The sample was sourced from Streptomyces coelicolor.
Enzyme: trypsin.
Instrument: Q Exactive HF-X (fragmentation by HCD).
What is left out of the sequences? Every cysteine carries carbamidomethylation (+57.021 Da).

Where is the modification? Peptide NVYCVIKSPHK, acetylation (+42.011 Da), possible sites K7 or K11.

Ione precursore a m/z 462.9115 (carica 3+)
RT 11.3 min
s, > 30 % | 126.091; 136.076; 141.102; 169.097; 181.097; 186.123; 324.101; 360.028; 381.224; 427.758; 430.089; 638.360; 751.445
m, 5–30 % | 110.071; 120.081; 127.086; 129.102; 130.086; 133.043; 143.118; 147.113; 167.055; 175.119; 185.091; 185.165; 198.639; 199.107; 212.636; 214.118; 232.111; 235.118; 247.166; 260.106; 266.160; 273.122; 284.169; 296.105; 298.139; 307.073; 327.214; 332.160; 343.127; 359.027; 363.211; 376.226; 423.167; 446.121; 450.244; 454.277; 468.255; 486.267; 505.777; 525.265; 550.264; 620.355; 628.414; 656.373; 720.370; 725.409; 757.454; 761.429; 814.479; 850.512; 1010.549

Position of the modification: K7. Written out: NVYCVIK[Acetyl]SPHK. The ions y2 at 284.169, y3 at 381.224 and y4 at 468.255 fit K7 and not K11.

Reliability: confident
Ion assignments: 110.071 H immonium, 126.091 K(ac)-NH3 immonium, 129.102 y1-H2O, 130.086 y1-NH3, 133.043 C(cam) immonium, 136.076 Y immonium, 143.118 K(ac) immonium, 147.113 y1, 186.123 a2, 214.118 b2, 266.160 y2-H2O, 284.169 y2, 363.211 y3-H2O, 376.226 y6²⁺, 381.224 y3, 423.167 internal VYC, 450.244 y4-H2O, 468.255 y4, 505.777 y8²⁺, 620.355 y5-H2O, 638.360 y5, 751.445 y6, 850.512 y7, 1010.549 y8